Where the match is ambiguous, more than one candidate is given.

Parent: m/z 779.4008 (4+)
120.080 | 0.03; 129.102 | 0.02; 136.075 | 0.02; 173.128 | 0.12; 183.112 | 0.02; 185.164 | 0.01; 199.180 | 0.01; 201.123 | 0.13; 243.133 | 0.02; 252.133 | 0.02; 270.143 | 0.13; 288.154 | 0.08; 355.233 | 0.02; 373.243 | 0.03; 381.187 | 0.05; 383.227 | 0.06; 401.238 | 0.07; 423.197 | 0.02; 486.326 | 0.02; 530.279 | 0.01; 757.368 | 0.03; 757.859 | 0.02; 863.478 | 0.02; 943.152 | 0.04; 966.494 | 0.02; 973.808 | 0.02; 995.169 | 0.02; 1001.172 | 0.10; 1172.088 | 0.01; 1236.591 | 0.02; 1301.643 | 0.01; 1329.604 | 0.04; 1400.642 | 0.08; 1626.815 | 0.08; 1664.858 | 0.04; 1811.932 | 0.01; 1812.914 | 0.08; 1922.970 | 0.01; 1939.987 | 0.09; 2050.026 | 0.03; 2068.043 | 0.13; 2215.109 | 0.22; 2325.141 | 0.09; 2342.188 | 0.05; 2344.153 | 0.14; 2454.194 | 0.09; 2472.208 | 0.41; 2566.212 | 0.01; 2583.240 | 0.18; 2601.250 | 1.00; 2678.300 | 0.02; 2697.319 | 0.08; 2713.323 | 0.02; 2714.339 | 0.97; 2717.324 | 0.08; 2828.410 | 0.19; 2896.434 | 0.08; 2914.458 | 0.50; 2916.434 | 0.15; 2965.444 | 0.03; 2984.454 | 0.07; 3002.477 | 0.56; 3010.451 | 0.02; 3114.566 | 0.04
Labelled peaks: none made
ID: no confident match

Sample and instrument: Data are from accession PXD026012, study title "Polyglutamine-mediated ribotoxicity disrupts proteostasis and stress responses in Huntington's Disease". Species listed for the study: Homo sapiens and Mus musculus. Recorded for this sample: method: HCD, Orbitrap MS/MS peak list (MaxQuant). Enzymatic digestion was performed using trypsin. These are deconvoluted peaks, so an ion of higher charge, the precursor included, can appear at its 1+ m/z.